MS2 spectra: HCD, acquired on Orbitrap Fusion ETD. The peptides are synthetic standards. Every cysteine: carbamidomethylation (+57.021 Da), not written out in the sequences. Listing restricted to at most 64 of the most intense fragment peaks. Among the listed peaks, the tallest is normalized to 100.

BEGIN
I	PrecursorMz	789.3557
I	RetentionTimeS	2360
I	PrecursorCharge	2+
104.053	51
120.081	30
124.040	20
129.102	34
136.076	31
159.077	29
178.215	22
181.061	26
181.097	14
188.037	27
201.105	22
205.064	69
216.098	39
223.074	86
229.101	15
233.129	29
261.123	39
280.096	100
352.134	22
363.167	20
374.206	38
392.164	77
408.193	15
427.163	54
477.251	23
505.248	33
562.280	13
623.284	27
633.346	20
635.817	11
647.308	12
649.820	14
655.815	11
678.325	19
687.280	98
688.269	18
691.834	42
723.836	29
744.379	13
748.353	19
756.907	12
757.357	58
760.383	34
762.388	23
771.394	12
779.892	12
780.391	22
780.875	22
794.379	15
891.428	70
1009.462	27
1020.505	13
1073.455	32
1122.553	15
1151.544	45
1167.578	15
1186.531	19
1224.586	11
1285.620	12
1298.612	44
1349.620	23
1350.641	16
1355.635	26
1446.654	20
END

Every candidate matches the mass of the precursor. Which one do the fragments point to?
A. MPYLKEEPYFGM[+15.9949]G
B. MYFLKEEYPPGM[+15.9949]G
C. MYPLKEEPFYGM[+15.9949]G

Answer A: MPYLKEEPYFGM[+15.9949]G. b and y ions with a match: 20 for A, 8 for B and 16 for C.

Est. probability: 99%
Peak assignments: 104.053: imm. M, 120.081: imm. F, 136.076: imm. Y, 159.077: y2-CH4SO, 201.105: a2, 205.064: y2-H2O, 216.098: y3-CH4SO, 223.074: y2, 229.101: b2, 233.129: internal PY-CO, 261.123: internal PY, 280.096: y3, 352.134: internal FGM[+15.9949], 363.167: y4-CH4SO, 374.206: internal PYL, 392.164: b3, 408.193: internal PYF, 427.163: y4, 477.251: a4, 505.248: b4, 623.284: y6-CH4SO, 633.346: b5, 649.820: b10²⁺, 678.325: b11²⁺, 687.280: y6, 691.834: y12-CH4SO²⁺, 723.836: y12²⁺, 744.379: b6-H2O, 757.357: precursor-CH4SO²⁺, 760.383: internal PYLKEE, 762.388: b6, 891.428: b7, 1009.462: y9-CH4SO, 1073.455: y9, 1122.553: y10-CH4SO, 1151.544: b9, 1186.531: y10, 1285.620: y11-CH4SO, 1298.612: b10, 1349.620: y11, 1350.641: y11 13C, 1355.635: b11, 1446.654: y12